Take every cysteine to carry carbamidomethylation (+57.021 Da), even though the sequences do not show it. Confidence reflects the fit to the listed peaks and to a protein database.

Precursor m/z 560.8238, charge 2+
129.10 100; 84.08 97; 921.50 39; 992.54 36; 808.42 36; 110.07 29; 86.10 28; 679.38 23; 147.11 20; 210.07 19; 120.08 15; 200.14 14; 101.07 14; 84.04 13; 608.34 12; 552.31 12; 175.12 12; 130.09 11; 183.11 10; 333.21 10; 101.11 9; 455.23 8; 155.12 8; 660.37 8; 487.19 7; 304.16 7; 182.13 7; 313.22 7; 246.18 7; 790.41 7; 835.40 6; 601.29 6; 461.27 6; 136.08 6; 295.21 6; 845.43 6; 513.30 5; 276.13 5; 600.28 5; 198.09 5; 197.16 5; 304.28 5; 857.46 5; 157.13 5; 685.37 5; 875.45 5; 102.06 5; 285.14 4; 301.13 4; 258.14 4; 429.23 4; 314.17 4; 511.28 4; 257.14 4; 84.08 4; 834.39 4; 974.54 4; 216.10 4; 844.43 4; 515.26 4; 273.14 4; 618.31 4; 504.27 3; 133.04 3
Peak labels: 84.04 = imm. E-H2O; 84.08 = imm. K-NH3; 86.10 = imm. L/I; 101.07 = imm. Q; 101.11 = a1; 102.06 = imm. E; 120.08 = imm. F; 129.10 = y1-H2O; 130.09 = y1-NH3; 147.11 = y1; 182.13 = b2-H2O; 183.11 = b2-NH3; 198.09 = internal QS-H2O; 200.14 = b2; 216.10 = internal QS; 246.18 = y2; 276.13 = internal FQ; 295.21 = b3-H2O; 313.22 = b3; 314.17 = internal AIE; 333.21 = y3; 429.23 = b8-H2O^2+; 461.27 = y4; 513.30 = b5; 552.31 = p-NH3^2+; 608.34 = y5; 660.37 = b6; 679.38 = y6; 790.41 = y7-H2O; 808.42 = y7; 857.46 = b8-H2O; 875.45 = b8; 921.50 = y8; 974.54 = b9; 992.54 = y9
Possible identities: {"KAIEAFQSVK": "99%"}
Elemental formula: C51H85N13O15 | Error: +3.8 ppm | Matched intensity: 76% | Bond coverage: 9 of 9 | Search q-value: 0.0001 | Source protein: Putative glutaredoxin (TGGT1_279400, S7VQ27) | Protein positions: 71-80 | Order not fixed by the main ion series: none

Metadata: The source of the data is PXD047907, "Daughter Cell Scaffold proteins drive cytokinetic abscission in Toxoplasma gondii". Material from Toxoplasma gondii GT1 was analysed. Recorded for this sample: material: tachyzoites. Proteins were proteolysed with trypsin. Spectra from Q Exactive.